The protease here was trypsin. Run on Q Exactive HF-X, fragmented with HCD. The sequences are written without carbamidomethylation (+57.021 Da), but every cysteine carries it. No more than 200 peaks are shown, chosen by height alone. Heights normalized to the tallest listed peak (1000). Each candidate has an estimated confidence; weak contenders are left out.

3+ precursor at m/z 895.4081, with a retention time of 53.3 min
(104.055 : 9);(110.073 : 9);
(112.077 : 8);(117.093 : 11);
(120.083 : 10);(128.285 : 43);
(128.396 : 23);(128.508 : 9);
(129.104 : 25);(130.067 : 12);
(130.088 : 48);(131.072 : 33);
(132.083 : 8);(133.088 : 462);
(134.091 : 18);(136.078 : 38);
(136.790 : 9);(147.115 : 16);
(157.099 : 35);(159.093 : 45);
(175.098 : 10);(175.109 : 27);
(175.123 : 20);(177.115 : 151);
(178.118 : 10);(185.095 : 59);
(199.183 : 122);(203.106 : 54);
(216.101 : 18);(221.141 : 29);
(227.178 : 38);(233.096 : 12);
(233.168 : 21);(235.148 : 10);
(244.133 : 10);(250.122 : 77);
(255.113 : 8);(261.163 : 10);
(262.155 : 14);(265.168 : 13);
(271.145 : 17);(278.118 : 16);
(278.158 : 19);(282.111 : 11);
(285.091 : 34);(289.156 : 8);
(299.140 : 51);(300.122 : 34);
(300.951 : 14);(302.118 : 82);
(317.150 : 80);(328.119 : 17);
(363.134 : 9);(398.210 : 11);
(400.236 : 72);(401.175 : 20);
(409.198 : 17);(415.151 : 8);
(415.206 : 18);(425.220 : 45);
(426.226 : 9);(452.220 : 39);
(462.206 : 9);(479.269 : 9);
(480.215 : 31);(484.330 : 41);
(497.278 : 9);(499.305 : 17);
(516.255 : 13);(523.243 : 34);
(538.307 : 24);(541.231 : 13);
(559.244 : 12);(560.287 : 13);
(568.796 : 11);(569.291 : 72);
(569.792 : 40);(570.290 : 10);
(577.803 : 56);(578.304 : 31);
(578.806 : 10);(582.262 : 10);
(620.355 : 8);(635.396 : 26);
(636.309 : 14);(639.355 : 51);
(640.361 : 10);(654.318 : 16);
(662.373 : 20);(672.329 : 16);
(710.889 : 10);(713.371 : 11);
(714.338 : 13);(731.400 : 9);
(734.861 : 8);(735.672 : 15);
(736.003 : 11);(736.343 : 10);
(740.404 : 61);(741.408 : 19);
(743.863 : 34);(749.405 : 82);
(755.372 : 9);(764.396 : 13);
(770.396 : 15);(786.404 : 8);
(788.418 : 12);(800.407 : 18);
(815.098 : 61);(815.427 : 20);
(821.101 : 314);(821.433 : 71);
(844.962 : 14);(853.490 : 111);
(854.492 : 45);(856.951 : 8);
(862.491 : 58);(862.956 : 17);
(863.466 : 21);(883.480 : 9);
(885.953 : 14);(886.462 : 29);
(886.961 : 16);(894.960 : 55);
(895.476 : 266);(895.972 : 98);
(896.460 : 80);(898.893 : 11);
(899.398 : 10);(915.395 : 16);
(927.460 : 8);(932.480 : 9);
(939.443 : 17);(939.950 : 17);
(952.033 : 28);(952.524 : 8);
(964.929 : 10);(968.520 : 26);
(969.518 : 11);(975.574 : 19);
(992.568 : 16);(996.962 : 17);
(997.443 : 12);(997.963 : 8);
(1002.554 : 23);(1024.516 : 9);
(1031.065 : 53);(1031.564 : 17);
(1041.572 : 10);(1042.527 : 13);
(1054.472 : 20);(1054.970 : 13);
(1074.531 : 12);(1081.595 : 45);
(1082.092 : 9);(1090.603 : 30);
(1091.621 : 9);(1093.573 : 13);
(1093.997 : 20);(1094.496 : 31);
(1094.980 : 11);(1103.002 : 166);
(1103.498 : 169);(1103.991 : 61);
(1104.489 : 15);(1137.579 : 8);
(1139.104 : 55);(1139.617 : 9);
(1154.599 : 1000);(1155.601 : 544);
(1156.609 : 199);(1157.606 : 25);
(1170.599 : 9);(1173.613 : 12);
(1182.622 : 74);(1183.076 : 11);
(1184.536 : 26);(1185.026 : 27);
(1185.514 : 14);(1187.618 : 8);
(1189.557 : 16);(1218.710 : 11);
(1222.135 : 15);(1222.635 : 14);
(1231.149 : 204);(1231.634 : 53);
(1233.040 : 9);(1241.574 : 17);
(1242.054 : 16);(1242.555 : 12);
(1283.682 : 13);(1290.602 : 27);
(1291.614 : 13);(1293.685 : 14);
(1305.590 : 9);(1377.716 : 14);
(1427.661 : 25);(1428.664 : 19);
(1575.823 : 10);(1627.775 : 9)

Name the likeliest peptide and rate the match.
TTNYPDDSYSLHTDFYQINMMK
Confidence: 99%

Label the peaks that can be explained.
* 147.115 = y1
* 278.158 = y2
* 409.198 = y3
* 523.243 = y4
* 764.396 = y6
* 927.460 = y7
* 1074.531 = y8
* 1189.557 = y9
* 1290.602 = y10
* 1427.661 = y11
* 714.338 = y11(2+)
* 1627.775 = y13
* 939.443 = y15(2+)
* 996.962 = y16(2+)
* 1054.472 = y17(2+)
* 1103.002 = y18(2+)
* 1184.536 = y19(2+)
* 203.106 = b2
* 317.150 = b3
* 480.215 = b4
* 129.104 = y1-18
* 130.088 = y1-17
* 1093.997 = y18-18(2+)
* 1094.496 = y18-17(2+)
* 1233.040 = y20-17(2+)
* 185.095 = b2-18
* 299.140 = b3-18
* 300.122 = b3-17
* 462.206 = b4-18
* 175.109 = a2
* 289.156 = a3
* 452.220 = a4
* 104.055 = Imm-M
* 110.073 = Imm-H
* 120.083 = Imm-F
* 136.078 = Imm-Y
* 939.950 = y15(2+) isotope
* 1054.970 = y17(2+) isotope
* 1103.498 = y18(2+) isotope
* 1103.991 = y18(2+) 2nd isotope
* 1104.489 = y18(2+) 3rd isotope
* 1291.614 = y10 isotope
* 1428.664 = y11 isotope